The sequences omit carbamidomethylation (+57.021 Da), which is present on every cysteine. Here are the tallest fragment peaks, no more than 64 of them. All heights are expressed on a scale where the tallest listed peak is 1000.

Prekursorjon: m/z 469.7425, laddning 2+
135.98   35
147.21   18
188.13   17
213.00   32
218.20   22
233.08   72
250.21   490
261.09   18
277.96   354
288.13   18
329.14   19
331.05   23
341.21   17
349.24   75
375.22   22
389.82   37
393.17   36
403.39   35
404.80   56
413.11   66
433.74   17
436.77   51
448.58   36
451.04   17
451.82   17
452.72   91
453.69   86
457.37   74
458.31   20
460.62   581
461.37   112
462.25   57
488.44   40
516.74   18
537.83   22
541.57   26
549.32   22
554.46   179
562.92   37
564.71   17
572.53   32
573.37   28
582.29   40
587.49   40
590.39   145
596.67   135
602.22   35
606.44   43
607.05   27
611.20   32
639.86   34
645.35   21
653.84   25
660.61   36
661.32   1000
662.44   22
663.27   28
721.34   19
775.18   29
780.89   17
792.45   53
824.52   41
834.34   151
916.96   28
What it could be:
1. NYAQIMAK [0.99]
Modifications: none; Formula: C41H67N11O12S; Monoisotopic mass: 937.4691 Da; Mass error: +1.4 ppm; Bond coverage: 4 of 7; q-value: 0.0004; Stretches of unproven order: A3-M6
Marked peaks:
- y1, 147.21
- y2, 218.20
- a2, 250.21
- b2-NH3, 261.09
- parent-H2O^2+, 460.62
- y5 or b5, 590.39
- y6, 661.32
- y6 13C, 662.44
- b6, 721.34
- b7, 792.45
- y7, 824.52

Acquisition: The study covers Acetobacterium wieringae and Anaerotignum neopropionicum DSM 3847. Recorded for this sample: strain: Acetobacterium wieringae strain JM + Anaerotignum neopropionicum DSM 3847; material: cell pellet; treatment: carbon monoxide with 20 mM acetate; medium: basal medium with 1 mM formate, 0.1 g/L yeast extract, 20 mM acetate, CO/N2/CO2 (50:30:20) headspace; time: day 15; extract: SDS lysate, in-gel trypsin digest; fraction: gel slice 2. Cleavage enzyme: trypsin. Instrument used: LTQ Orbitrap. Fragmentation used: CID. MS2 resolution: low (0.5 m/z tolerance).